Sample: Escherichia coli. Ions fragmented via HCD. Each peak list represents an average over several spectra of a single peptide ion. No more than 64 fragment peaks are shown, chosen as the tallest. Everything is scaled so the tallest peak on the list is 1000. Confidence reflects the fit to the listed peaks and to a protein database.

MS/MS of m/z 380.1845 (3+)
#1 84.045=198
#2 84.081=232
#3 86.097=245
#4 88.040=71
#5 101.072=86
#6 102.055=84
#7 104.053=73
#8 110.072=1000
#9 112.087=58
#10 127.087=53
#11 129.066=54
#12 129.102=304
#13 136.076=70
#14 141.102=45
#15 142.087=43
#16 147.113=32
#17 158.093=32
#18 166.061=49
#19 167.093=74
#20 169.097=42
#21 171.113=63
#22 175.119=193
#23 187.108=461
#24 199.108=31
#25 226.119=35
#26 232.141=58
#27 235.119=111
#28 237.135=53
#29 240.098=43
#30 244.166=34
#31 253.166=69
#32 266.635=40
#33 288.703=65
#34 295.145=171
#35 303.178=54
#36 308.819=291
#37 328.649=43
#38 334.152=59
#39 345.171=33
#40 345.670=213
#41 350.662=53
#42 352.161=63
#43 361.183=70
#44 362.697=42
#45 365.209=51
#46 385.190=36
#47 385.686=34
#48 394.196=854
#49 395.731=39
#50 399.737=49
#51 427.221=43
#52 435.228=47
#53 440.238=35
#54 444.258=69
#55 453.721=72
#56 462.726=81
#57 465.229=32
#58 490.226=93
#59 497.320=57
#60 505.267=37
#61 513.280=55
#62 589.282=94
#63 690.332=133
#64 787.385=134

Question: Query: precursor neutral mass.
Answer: Multiplying (m/z − 1.00728) by 3 gives a neutral mass of 1137.532 Da.

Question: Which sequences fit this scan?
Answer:
1. DVHPTH[Carbamidomethyl]YGR (99%)

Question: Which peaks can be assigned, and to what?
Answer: [(110.072, "imm. H"), (394.196, "y(6)^2+"), (187.108, "a(2)"), (308.819, "y(7)^3+"), (345.670, "y(5)^2+"), (175.119, "y(1)"), (295.145, "y(4)^2+"), (787.385, "y(6)"), (690.332, "y(5)"), (235.119, "internal-HP"), (589.282, "y(4)"), (462.726, "y(7)^2+"), (453.721, "y(7)-H2O^2+"), (88.040, "a(1)"), (136.076, "imm. Y"), (352.161, "b(3)"), (171.113, "internal-PT-CO"), (334.152, "b(3)-H2O"), (232.141, "y(2)"), (112.087, "imm. R-NH3"), (237.135, "internal-VH"), (435.228, "internal-VHPT"), (385.190, "y(6)-H2O^2+"), (385.686, "y(6)-NH3^2+"), (158.093, "y(1)-NH3"), (199.108, "internal-PT")]